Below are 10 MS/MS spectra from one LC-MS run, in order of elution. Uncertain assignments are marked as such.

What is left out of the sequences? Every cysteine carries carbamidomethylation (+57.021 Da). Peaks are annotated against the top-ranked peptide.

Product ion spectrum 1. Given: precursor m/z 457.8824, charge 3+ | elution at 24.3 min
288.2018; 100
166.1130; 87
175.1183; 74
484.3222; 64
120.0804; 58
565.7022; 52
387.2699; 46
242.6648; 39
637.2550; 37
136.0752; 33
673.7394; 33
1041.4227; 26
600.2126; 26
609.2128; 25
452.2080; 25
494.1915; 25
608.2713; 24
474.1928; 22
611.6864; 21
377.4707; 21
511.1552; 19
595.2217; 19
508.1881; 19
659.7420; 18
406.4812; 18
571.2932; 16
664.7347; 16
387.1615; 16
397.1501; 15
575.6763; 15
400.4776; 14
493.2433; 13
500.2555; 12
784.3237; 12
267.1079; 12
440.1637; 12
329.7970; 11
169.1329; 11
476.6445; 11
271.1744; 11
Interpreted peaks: F immonium at 120.0804, Y immonium at 136.0752, y2++ at 166.1130, y1+ at 175.1183, b3+ at 387.1615, precursor-NH3+++ at 452.2080, b4+ at 474.1928, y8++ at 493.2433, y4-NH3+ at 500.2555, y5-NH3+ at 571.2932, y10++ at 608.2713, b5+ at 637.2550, b6+ at 784.3237, b9+ at 1041.4227
Sequence: RDDSYFAADRR
Estimated confidence: almost certain
Not ruled out: none
Protein match: Uncharacterized protein (NVIE_013950, A0A060HK17)
Order not fixed by the main ion series: A7-D9

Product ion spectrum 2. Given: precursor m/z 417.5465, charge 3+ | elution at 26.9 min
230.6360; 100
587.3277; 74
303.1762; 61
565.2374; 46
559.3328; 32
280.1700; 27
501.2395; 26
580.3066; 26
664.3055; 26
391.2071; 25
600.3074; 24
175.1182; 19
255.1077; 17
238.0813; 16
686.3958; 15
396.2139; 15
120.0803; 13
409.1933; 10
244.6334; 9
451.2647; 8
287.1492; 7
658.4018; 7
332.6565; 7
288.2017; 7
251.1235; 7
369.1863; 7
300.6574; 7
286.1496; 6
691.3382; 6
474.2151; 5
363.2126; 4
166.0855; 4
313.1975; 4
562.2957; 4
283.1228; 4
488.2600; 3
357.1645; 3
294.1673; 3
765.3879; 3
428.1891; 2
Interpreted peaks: F immonium at 120.0803, y1+ at 175.1182, b4++ at 244.6334, y4-CH4SO++ at 251.1235, y4++ at 283.1228, y2-NH3+ at 286.1496, b2-NH3+ at 287.1492, b5++ at 294.1673, y5-CH4SO++ at 300.6574, y2+ at 303.1762, y5++ at 332.6565, a3+ at 363.2126, b3+ at 391.2071, precursor-CH4SO+++ at 396.2139, b4+ at 488.2600, y4-CH4SO+ at 501.2395, a5+ at 559.3328, y4+ at 565.2374, b5+ at 587.3277, y5-CH4SO+ at 600.3074, a6+ at 658.4018, y5+ at 664.3055, b6+ at 686.3958
Sequence: FRSPVVM[+15.9949]DQR
Estimated confidence: almost certain
Not ruled out: none
Protein match: DUF432 domain-containing protein (NVIE_000120, A0A060HBN5)
Order not fixed by the main ion series: F1-S3, M7-D8

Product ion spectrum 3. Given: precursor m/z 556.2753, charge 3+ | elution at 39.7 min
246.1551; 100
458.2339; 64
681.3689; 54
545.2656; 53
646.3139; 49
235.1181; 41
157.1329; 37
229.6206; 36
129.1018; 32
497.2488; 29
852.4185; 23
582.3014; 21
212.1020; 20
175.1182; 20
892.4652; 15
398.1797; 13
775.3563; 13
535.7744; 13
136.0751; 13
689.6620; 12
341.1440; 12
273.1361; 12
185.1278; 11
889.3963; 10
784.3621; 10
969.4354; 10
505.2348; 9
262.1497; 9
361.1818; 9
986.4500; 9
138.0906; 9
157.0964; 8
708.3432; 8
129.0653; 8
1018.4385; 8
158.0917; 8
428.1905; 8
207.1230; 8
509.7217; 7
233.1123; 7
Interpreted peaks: Y immonium at 136.0751, a2+ at 157.1329, y1-NH3+ at 158.0917, y1+ at 175.1182, b2+ at 185.1278, int. PH-CO at 207.1230, int. PN at 212.1020, y4++ at 229.6206, int. PH at 235.1181, y2+ at 246.1551, y5++ at 273.1361, int. PNE at 341.1440, y3+ at 361.1818, int. PHY at 398.1797, y4+ at 458.2339, int. PHYV at 497.2488, y5+ at 545.2656, b5+ at 582.3014, y6+ at 646.3139, b6+ at 681.3689, int. PHYVPN at 708.3432, y7+ at 775.3563, y8+ at 889.3963, b8+ at 892.4652, y9+ at 986.4500
Sequence: ALPHYVPNETSPDAR
Estimated confidence: almost certain
Not ruled out: none
Protein match: Multifunctional fusion protein (rpoA, A0A060HJ87)
Order not fixed by the main ion series: A1-L2, P3-Y5

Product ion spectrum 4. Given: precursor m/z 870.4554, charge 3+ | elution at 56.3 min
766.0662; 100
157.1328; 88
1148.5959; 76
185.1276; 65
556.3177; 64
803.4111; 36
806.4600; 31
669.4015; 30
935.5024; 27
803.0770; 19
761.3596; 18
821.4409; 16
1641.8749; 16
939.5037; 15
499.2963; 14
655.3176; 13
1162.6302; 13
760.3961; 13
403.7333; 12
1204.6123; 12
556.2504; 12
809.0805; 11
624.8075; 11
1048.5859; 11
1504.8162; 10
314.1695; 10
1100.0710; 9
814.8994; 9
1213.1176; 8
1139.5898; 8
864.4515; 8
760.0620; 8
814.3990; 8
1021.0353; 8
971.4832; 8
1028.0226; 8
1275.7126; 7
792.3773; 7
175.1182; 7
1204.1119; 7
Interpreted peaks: a2+ at 157.1328, y1+ at 175.1182, b2+ at 185.1276, b3+ at 314.1695, y8++ at 403.7333, y5+ at 499.2963, int. PGTYH at 556.2504, y6+ at 556.3177, int. PGTYHV at 655.3176, y7+ at 669.4015, y21+++ at 766.0662, y8+ at 806.4600, y22+++ at 809.0805, y15++ at 821.4409, precursor-H2O+++ at 864.4515, y9+ at 935.5024, y17++ at 939.5037, y18++ at 1021.0353, y10+ at 1048.5859, y20++ at 1100.0710, y21-H2O++ at 1139.5898, y21++ at 1148.5959, y11+ at 1162.6302, y22-H2O++ at 1204.1119, y22-NH3++ at 1204.6123, y22++ at 1213.1176, y12+ at 1275.7126, y14+ at 1504.8162, y15+ at 1641.8749
Sequence: ALEPGTYHVHTQLNIEHIGPGLGR
Estimated confidence: almost certain
Not ruled out: none
Protein match: Ammonia monooxygenase subunit B (amoB, A0A060HVN7)
Order not fixed by the main ion series: A1-L2, G5-T6, H8-V9, T11-Q12, P20-G23

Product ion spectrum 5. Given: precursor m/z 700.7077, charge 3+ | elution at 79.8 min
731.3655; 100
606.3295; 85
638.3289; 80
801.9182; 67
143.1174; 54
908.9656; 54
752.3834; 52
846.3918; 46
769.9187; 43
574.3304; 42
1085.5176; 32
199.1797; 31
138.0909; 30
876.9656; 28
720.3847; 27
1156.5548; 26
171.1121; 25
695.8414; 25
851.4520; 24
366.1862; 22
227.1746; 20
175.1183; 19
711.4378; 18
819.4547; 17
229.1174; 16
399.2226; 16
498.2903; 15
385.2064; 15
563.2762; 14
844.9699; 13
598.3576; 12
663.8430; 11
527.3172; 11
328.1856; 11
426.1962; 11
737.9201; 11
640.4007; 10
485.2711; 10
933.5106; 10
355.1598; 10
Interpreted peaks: a2+ at 143.1174, b2+ at 171.1121, y1+ at 175.1183, int. IDV at 328.1856, b4+ at 399.2226, b5+ at 498.2903, y10-CH4SO++ at 606.3295, y10++ at 638.3289, y11-CH4SO++ at 663.8430, y11++ at 695.8414, y12-CH4SO++ at 720.3847, y12++ at 752.3834, y13-CH4SO++ at 769.9187, y13++ at 801.9182, y14-CH4SO++ at 819.4547, y14++ at 851.4520, y15-CH4SO++ at 876.9656, y15++ at 908.9656
Sequence: GIIDVVIDPM[+15.9949]ETRPM[+15.9949]IIR
Estimated confidence: highly likely
Not ruled out: none
Protein match: Acetyl-CoA/ propionyl-CoA carboxylase, carboxyltransferase subunit (accB, A0A060HG54)
Order not fixed by the main ion series: G1-I2, P9-I17

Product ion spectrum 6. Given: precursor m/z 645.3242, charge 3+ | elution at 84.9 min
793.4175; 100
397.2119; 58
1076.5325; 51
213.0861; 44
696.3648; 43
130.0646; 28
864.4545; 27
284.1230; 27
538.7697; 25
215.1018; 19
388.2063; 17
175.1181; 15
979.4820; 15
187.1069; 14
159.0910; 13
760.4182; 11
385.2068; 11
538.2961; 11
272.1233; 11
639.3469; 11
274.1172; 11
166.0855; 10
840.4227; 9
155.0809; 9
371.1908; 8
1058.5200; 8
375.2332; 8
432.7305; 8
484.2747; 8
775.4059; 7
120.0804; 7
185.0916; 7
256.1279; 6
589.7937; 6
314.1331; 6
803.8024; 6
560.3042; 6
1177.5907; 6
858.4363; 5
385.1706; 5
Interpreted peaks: int. PG at 155.0809, W immonium at 159.0910, y1+ at 175.1181, int. PD-CO at 185.0916, a2+ at 187.1069, int. PD at 213.0861, b2+ at 215.1018, int. PGT at 256.1279, int. DVG at 272.1233, int. SW at 274.1172, int. PDA at 284.1230, int. TPD at 314.1331, b4+ at 371.1908, y3+ at 375.2332, int. TPDA at 385.1706, int. DVGL at 385.2068, y7-H2O++ at 388.2063, y7++ at 397.2119, y8++ at 432.7305, b5+ at 484.2747, y4+ at 538.2961, y10++ at 538.7697, y5+ at 639.3469, y6+ at 696.3648, y7-H2O+ at 775.4059, y7+ at 793.4175, b8-H2O+ at 840.4227, b8+ at 858.4363, y8+ at 864.4545, y9+ at 979.4820, y10-H2O+ at 1058.5200, y10+ at 1076.5325, y11+ at 1177.5907
Sequence: VDVGLSWTPDAPGTYTVR
Estimated confidence: almost certain
Not ruled out: none
Protein match: Uncharacterized protein (NVIE_016740, A0A060HS03)
Order not fixed by the main ion series: V1-D2, V3-G4, S6-W7, T16-V17

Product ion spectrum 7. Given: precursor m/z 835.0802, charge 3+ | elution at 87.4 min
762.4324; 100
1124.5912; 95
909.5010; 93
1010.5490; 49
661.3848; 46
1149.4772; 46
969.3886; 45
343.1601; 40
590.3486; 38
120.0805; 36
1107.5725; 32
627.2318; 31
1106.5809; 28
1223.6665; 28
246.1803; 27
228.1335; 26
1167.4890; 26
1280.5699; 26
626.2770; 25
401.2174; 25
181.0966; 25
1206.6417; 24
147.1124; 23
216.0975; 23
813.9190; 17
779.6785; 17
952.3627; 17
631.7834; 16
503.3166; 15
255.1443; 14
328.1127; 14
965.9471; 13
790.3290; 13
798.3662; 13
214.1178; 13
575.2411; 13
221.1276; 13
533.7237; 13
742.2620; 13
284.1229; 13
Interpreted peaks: F immonium at 120.0805, y1+ at 147.1124, int. VN at 214.1178, int. NT at 216.0975, b2+ at 228.1335, y2+ at 246.1803, int. PDA at 284.1229, int. DPD at 328.1127, b3+ at 343.1601, y5+ at 503.3166, y6+ at 590.3486, b6+ at 626.2770, int. PDANND at 627.2318, y7+ at 661.3848, y8+ at 762.4324, y9+ at 909.5010, b9-NH3+ at 952.3627, b9+ at 969.3886, y10+ at 1010.5490, y11-H2O+ at 1106.5809, y11-NH3+ at 1107.5725, y11+ at 1124.5912, b11-H2O+ at 1149.4772, b11+ at 1167.4890, y12-NH3+ at 1206.6417, y12+ at 1223.6665, b12+ at 1280.5699
Sequence: INDPDANNDPTLVNTFTASSAVVK
Estimated confidence: almost certain
Not ruled out: none
Protein match: Uncharacterized protein (NVIE_016740, A0A060HS03)
Order not fixed by the main ion series: I1-N2, P4-A6, N7-D9, P10-T11, S20-V22

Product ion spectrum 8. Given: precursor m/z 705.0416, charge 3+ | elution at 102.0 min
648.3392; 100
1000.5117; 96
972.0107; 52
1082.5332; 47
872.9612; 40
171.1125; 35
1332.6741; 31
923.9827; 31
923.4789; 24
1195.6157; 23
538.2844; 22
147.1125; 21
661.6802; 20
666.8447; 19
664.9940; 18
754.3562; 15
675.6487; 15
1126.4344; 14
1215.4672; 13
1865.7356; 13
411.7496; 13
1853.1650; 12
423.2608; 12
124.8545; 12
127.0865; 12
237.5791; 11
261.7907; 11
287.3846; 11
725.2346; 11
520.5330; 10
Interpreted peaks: y1+ at 147.1125, b2+ at 171.1125, y3+ at 423.2608, y4+ at 538.2844, y17+++ at 648.3392, y11++ at 666.8447, y6+ at 754.3562, y15++ at 872.9612, y16++ at 923.4789, y16++ iso1 at 923.9827, y17++ at 972.0107, y18++ at 1000.5117, y9+ at 1082.5332, y10+ at 1195.6157, y11+ at 1332.6741
Sequence: IGPTDALLHLSQITDDYLK
Estimated confidence: almost certain
Not ruled out: none
Protein match: DNA-directed RNA polymerase subunit Rpo7 (rpoE', A0A060HG43)
Order not fixed by the main ion series: D5-L8, S11-I13, T14-D15, Y17-L18

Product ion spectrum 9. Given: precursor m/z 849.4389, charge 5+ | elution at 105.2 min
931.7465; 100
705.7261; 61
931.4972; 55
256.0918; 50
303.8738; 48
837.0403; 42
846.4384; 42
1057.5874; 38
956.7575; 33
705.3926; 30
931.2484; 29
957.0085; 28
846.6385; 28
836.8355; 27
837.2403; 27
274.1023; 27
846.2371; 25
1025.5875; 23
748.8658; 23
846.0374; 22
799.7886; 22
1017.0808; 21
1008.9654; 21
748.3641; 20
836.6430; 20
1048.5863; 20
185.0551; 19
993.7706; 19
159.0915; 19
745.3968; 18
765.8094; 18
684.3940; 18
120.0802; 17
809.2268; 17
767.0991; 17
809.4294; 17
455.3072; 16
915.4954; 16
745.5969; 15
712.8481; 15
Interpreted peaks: F immonium at 120.0802, W immonium at 159.0915, b2-H2O+ at 185.0551, b3-H2O+ at 256.0918, b3+ at 274.1023, y7+++ at 303.8738, y7++ at 455.3072, y18+++ at 705.3926, y18+++ iso1 at 705.7261, y21+++ at 799.7886, precursor-CH4SO^5 at 836.6430, precursor-NH3^5 at 846.0374, precursor-NH3^5 iso1 at 846.2371, precursor-NH3^5 iso2 at 846.4384, precursor-NH3^5 iso3 at 846.6385, b17++ at 1008.9654, y18-CH4SO++ at 1025.5875, y18-H2O++ at 1048.5863, y18++ at 1057.5874
Sequence: DSAFTPAHWWLYSHFVALPVGWGM[+15.9949]VAIYDRRVPILR
Estimated confidence: about even
Not ruled out: none

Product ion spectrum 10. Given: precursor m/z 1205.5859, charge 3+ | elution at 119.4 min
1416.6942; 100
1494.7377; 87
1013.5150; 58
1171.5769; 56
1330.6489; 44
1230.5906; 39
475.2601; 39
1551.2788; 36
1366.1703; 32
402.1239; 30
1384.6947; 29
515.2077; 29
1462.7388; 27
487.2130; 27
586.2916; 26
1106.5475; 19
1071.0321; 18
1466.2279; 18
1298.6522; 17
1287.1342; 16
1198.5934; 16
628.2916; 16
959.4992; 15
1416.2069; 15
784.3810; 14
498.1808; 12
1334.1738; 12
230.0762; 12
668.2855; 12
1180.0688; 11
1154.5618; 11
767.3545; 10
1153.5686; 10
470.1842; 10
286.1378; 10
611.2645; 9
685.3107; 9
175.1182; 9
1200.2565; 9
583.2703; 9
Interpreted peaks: y1+ at 175.1182, b2+ at 230.0762, int. DGL at 286.1378, b4+ at 402.1239, y4+ at 475.2601, a5+ at 487.2130, b5-NH3+ at 498.1808, b5+ at 515.2077, y10++ at 586.2916, b6-NH3+ at 611.2645, b6+ at 628.2916, b7-NH3+ at 668.2855, b7+ at 685.3107, b8-NH3+ at 767.3545, b8+ at 784.3810, y8+ at 959.4992, y18++ at 1013.5150, y10-H2O+ at 1153.5686, y10-H2O+ iso1 at 1154.5618, y10+ at 1171.5769, y26++ at 1416.2069
Sequence: NDDGLLGVTASITM[+15.9949]ANGIQLQVTDPDRNVDTAQR
Estimated confidence: highly likely
Not ruled out: none
Protein match: Uncharacterized protein (NVIE_016740, A0A060HS03)
Order not fixed by the main ion series: N1-D2, D3-G4, T9-N16, G17-D24, P25-D26, R27-D30, T31-Q33

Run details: This one is from Nitrososphaera viennensis EN76. The sample: strain: EN76; material: membrane protein complex (ammonia monooxygenase band); treatment: DSSO cross-linking; medium: freshwater medium with ammonium chloride and pyruvate, continuous culture; extract: DDM membrane extract, BN-PAGE band 7. The protein sample was treated with trypsin for digestion. Instrument used: Q Exactive HF. Fragmentation used: HCD.